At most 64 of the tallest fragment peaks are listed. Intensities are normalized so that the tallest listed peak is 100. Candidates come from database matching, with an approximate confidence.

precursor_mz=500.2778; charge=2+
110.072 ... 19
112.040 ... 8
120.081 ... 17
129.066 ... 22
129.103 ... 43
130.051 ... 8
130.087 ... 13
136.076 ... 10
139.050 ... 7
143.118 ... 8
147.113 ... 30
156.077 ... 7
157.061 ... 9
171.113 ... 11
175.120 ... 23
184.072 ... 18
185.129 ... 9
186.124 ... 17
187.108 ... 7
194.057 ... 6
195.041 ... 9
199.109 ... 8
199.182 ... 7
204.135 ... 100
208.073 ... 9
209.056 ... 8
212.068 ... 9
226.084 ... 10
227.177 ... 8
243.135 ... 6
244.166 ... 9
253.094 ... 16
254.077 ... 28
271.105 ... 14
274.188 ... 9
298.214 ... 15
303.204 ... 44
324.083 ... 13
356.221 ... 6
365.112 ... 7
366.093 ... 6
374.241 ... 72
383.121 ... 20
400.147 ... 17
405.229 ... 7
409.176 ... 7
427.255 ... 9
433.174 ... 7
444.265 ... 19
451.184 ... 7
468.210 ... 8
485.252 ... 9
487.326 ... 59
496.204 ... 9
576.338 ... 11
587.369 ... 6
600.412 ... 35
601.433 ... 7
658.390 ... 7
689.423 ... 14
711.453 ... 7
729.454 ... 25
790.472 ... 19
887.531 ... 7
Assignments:
y1 147.11
y2 204.14
y3 303.20
y4 374.24
y5 487.33
y5(2+) 244.17
y6 600.41
y7 729.45
b1 157.06
b2 271.11
b3 400.15
y1-H2O 129.10
y1-NH3 130.09
y2-H2O 186.12
y2-NH3 187.11
b2-H2O 253.09
b2-NH3 254.08
b3-NH3 383.12
b4-NH3 496.20
a1 129.07
int AV-CO 143.12
int AV 171.11
int IA 185.13
int LI-CO 199.18
int LI 227.18
int EL 243.14
int LIA 298.21
int ELI 356.22
int ELIA 427.26
Candidate sequences:
1. [+42.0106]-NNELIAVGK [80%]

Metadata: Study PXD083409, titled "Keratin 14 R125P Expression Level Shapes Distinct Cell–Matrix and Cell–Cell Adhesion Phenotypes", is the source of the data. Source organism: Homo sapiens. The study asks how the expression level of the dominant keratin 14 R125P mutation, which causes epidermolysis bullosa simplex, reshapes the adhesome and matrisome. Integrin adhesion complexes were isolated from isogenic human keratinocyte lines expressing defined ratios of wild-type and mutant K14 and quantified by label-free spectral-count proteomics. Cells grown 72 h, crosslinked with DTBP, lysed in RIPA, cell bodies washed off, adhesion complexes scraped, acetone-precipitated, in-gel trypsin digested; nanoLC-MS/MS (UltiMate 3000, Q Exactive HF, 60 min gradient), Mascot/Scaffold spectral counting. Sample details: material: integrin adhesion complexes from keratinocytes; time: 72 h culture; extract: DTBP-crosslinked integrin adhesion complex isolation, in-gel trypsin digestion. Peptides were generated by digestion with trypsin. Instrument: Q Exactive HF.